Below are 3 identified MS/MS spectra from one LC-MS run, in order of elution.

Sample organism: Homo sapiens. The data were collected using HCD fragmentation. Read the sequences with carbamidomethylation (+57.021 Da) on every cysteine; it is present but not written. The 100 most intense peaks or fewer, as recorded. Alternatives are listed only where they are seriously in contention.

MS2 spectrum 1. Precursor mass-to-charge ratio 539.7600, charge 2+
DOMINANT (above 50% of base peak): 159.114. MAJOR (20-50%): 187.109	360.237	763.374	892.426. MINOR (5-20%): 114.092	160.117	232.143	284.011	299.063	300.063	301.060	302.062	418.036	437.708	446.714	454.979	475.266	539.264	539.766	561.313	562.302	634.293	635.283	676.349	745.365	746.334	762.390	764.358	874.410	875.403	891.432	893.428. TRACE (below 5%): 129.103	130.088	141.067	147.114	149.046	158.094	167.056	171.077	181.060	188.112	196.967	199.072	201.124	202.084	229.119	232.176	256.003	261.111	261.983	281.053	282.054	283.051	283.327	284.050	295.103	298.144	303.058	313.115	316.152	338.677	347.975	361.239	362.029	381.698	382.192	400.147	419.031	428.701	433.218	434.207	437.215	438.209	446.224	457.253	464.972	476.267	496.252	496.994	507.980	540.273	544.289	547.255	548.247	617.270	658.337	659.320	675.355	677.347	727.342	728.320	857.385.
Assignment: SVESNSN[+0.9840]GRK
How sure: 98%
Assigned peaks: y1-18 = 129.10; y1-17 = 130.09; y1 = 147.11; a2 = 159.11; a2 iso1 = 160.12; b2 = 187.11; b2 iso1 = 188.11; int. VE-28 = 201.12; int. SN = 202.08; int. VE = 229.12; b3-18 = 298.14; b3 = 316.15; y6^2+ = 338.68; y3 = 360.24; y3 iso1 = 361.24; y7^2+ = 382.19; y8-18^2+ = 437.71; y8-18^2+ iso1 = 438.21; y8^2+ = 446.71; y4-18 = 457.25; y4 = 475.27; y4 iso1 = 476.27; y9^2+ = 496.25; precursor^2+ = 539.77; precursor^2+ iso1 = 540.27; y5-18 = 544.29; y5 = 562.30; y6-18 = 658.34; y6-17 = 659.32; y6 = 676.35; y6 iso1 = 677.35; y7-18 = 745.37; y7-17 = 746.33; y7 = 763.37; y8-18 = 874.41; y8 = 892.43; y8 iso1 = 893.43

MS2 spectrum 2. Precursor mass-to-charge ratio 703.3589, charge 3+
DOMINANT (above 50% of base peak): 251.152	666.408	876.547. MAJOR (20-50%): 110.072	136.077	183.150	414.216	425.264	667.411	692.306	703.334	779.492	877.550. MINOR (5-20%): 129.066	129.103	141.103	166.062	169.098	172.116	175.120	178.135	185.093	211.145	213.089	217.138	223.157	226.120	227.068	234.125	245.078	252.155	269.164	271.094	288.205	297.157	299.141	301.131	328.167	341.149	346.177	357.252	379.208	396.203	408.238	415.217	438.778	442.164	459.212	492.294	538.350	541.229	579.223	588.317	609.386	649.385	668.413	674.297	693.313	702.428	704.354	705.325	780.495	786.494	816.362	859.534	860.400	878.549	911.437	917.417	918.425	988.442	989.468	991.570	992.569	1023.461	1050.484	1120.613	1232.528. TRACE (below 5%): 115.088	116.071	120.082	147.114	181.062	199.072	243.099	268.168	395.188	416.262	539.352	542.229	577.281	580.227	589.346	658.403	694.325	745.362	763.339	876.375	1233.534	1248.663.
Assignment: LHYYDPAGAEDPLGAIHLR
How sure: 99%
Assigned peaks: H immonium = 110.07; int. AG = 129.07; Y immonium = 136.08; int. PA-28 = 141.10; int. PA = 169.10; y1 = 175.12; int. PL-28 = 183.15; int. DP-28 = 185.09; int. PL = 211.15; int. DP = 213.09; a2 = 223.16; int. PAG = 226.12; int. ED-18 = 227.07; int. ED = 245.08; b2 = 251.15; b2 iso1 = 252.16; int. PLG = 268.17; y2 = 288.21; int. PAGA = 297.16; int. HY = 301.13; int. DPAG = 341.15; int. GAIH = 379.21; b6^2+ = 395.19; b3-18 = 396.20; y3-17 = 408.24; b3 = 414.22; b3 iso1 = 415.22; y3 = 425.26; y8^2+ = 438.78; int. YYD = 442.16; b8^2+ = 459.21; y4 = 538.35; y4 iso1 = 539.35; int. PAGAED = 541.23; int. PAGAED iso1 = 542.23; b4 = 577.28; int. HYYD = 579.22; int. HYYD iso1 = 580.23; int. PLGAIH = 589.35; y5 = 609.39; y6-17 = 649.39; y6 = 666.41; y6 iso1 = 667.41; y6 iso2 = 668.41; b5-18 = 674.30; b5 = 692.31; b5 iso1 = 693.31; y7 = 779.49; y7 iso1 = 780.50; b7 = 860.40; y8 = 876.55; y8 iso1 = 877.55; y8 iso2 = 878.55; b8 = 917.42; b8 iso1 = 918.43; y9 = 991.57; y9 iso1 = 992.57; y10 = 1120.61; b11 = 1232.53; b11 iso1 = 1233.53; y12 = 1248.66

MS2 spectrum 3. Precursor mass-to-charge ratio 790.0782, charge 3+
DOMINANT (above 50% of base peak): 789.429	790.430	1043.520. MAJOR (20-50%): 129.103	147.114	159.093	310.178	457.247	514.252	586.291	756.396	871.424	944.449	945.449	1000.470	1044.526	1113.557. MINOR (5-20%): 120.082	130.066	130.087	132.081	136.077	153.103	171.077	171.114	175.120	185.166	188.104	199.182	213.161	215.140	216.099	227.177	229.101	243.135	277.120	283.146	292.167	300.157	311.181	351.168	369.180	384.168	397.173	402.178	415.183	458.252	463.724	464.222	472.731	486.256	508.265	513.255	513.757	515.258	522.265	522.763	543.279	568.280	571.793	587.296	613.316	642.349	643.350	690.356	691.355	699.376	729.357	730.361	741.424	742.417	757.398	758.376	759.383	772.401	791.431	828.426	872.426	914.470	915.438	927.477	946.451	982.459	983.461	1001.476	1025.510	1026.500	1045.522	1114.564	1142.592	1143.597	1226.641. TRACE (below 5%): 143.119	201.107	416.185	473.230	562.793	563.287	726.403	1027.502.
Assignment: NTWKPMWVVLLEDGIEFYK
How sure: 99%
Assigned peaks: F immonium = 120.08; y1-18 = 129.10; y1-17 = 130.09; Y immonium = 136.08; int. GI-28 = 143.12; y1 = 147.11; W immonium = 159.09; int. GI = 171.11; int. VL-28 = 185.17; a2 = 188.10; int. LL-28 = 199.18; int. PM-28 = 201.11; int. VL = 213.16; int. LE-28 = 215.14; b2 = 216.10; int. LL = 227.18; int. PM = 229.10; int. LE = 243.14; int. EF = 277.12; y2-18 = 292.17; int. GIE = 300.16; y2 = 310.18; y2 iso1 = 311.18; b3-18 = 384.17; b3 = 402.18; int. PMW = 415.18; int. PMW iso1 = 416.19; y3 = 457.25; y3 iso1 = 458.25; b7-18^2+ = 463.72; b7-18^2+ iso1 = 464.22; b7^2+ = 472.73; b7^2+ iso1 = 473.23; b4-17 = 513.26; int. PMWV = 514.25; int. PMWV iso1 = 515.26; b8^2+ = 522.27; b8^2+ iso1 = 522.76; int. WKPM = 543.28; b9-18^2+ = 562.79; b9-17^2+ = 563.29; y4-18 = 568.28; b9^2+ = 571.79; y4 = 586.29; y4 iso1 = 587.30; y5 = 699.38; int. PMWVVL = 726.40; y6 = 756.40; y6 iso1 = 757.40; b6 = 758.38; b6 iso1 = 759.38; y7 = 871.42; y7 iso1 = 872.43; b7 = 944.45; b7 iso1 = 945.45; b7 iso2 = 946.45; y8-18 = 982.46; y8-18 iso1 = 983.46; y8 = 1000.47; y8 iso1 = 1001.48; b8-18 = 1025.51; b8-17 = 1026.50; b8-17 iso1 = 1027.50; b8 = 1043.52; b8 iso1 = 1044.53; b8 iso2 = 1045.52; y9 = 1113.56; y9 iso1 = 1114.56; b9 = 1142.59; b9 iso1 = 1143.60; y10 = 1226.64